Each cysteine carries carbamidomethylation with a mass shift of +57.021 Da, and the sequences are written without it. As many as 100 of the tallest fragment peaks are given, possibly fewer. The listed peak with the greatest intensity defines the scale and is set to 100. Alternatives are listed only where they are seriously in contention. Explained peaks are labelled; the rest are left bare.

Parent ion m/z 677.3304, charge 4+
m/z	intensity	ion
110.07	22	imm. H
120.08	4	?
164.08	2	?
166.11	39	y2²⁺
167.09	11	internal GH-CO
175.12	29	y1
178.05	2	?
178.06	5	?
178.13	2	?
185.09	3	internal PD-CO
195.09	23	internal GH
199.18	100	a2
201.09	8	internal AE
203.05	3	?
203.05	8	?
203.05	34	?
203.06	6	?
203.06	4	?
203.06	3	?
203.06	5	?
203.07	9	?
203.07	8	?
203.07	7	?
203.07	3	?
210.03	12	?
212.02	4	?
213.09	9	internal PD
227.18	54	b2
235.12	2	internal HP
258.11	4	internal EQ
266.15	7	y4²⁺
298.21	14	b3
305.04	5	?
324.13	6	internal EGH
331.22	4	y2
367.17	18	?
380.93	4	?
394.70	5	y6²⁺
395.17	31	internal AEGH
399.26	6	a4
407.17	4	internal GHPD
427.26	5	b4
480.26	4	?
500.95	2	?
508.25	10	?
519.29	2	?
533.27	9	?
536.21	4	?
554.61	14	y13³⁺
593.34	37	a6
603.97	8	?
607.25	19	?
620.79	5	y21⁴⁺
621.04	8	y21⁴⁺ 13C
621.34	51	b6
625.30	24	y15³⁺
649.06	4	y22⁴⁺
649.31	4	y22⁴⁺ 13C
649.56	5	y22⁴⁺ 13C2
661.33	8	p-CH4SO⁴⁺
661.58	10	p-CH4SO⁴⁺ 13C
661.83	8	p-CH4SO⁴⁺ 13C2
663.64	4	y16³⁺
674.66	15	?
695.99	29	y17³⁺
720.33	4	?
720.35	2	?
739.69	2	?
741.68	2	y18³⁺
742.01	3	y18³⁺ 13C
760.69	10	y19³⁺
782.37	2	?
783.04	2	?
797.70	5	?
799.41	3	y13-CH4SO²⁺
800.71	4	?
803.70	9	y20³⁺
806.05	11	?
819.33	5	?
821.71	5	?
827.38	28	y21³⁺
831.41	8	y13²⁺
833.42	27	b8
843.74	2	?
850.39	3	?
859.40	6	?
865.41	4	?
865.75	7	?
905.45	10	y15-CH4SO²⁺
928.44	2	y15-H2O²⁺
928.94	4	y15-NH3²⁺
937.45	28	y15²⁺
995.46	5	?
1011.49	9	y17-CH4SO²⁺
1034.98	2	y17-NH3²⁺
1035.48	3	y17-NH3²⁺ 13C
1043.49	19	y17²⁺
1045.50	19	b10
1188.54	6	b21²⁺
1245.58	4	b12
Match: LLAEGHPDPDAELQRM(+15.99)EQEAERR, high
Elemental formula: C111H180N36O41S
Monoisotopic mass: 2705.2827 Da
Precursor error: +3.6 ppm
Bond coverage: 14 of 22
Protein match: RNA-binding protein 25 (RBM25, P49756)
Residues the ladder does not order: P9-D10, A11-E12, L13-E17, Q18-E19, A20-E21

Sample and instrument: Derived from Homo sapiens. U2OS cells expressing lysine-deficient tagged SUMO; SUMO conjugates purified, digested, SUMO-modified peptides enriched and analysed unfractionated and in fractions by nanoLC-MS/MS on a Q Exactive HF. Experimental condition: strain: U2OS; material: cells; method: Q Exactive HF; fraction: F1. The proteins had been digested by trypsin. Fragmentation used: HCD.